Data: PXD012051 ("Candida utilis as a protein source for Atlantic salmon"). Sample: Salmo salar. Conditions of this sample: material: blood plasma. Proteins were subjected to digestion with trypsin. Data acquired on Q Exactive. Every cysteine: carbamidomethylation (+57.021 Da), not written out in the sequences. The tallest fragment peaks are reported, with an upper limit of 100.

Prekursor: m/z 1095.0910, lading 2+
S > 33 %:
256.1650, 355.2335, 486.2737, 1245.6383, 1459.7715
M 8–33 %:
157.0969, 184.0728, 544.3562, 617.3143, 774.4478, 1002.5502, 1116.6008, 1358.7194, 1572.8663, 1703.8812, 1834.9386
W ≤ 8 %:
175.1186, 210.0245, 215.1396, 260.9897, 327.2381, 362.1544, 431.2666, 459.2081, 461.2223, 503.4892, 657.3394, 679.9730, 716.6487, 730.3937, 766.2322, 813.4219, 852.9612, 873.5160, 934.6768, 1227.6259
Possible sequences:
* [Carbamyl]-IVVMMITLENEVTELQKR [0.90]
Chemical formula: C94H165N25O30S2
Precursor mass error: +3.6 ppm
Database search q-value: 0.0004
Source protein: Leucine-rich repeat-containing protein DDB_G0290503 isoform X1 (LOC106569441, A0ABM3CUI0)
Residues: 272-289
Stretches of unproven order: T13-E14, Q16-K17
Labelled peaks:
* 157.0969 = b1
* 175.1186 = y1
* 215.1396 = internal-IT
* 256.1650 = b2
* 327.2381 = a3
* 355.2335 = b3
* 362.1544 = internal-VMM
* 431.2666 = y3
* 459.2081 = internal-EVTE
* 461.2223 = internal-VVMM
* 486.2737 = b4
* 544.3562 = y4
* 617.3143 = b5
* 730.3937 = b6
* 774.4478 = y6
* 873.5160 = y7
* 1002.5502 = y8
* 1116.6008 = y9
* 1227.6259 = y10-H2O
* 1245.6383 = y10
* 1358.7194 = y11
* 1459.7715 = y12
* 1572.8663 = y13
* 1703.8812 = y14
* 1834.9386 = y15